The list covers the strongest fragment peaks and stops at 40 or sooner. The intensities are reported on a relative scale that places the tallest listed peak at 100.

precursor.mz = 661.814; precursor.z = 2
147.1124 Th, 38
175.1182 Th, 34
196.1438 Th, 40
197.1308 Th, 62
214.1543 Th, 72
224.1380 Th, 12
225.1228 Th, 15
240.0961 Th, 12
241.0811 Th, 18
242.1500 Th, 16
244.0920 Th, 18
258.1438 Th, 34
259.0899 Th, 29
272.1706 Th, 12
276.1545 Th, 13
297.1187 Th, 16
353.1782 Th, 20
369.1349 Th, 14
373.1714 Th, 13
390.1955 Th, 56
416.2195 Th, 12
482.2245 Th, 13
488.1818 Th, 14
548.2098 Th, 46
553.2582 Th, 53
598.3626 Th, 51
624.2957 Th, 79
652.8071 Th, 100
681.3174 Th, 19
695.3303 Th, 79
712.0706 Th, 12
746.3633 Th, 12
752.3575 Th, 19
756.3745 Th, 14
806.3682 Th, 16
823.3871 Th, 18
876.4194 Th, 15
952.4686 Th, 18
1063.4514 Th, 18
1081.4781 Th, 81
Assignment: QIEEQAAYNEK
Certainty: 99%
Modifications: none
Formula: C56H87N15O22
Intensity explained: 69%
Cleavages seen: 8 of 10
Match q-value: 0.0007
Order not fixed by the main ion series: Q1-I2
Peak identities:
147.1124: y1
214.1543: a2
224.1380: b2-H2O
225.1228: b2-NH3
241.0811: internal EE-H2O
242.1500: b2
244.0920: internal NE
258.1438: y2-H2O
259.0899: internal EE
276.1545: y2
353.1782: b3-H2O
373.1714: y3-NH3
390.1955: y3
482.2245: b4-H2O
553.2582: y4
624.2957: y5
652.8071: precursor-H2O^2
681.3174: b6-H2O
695.3303: y6
752.3575: b7-H2O
806.3682: y7-NH3
823.3871: y7
1063.4514: y9-H2O
1081.4781: y9

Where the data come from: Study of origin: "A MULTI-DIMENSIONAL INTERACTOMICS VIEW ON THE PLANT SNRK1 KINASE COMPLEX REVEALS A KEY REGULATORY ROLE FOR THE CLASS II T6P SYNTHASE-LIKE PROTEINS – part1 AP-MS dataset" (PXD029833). The material is from Arabidopsis thaliana. Digestion protease: trypsin.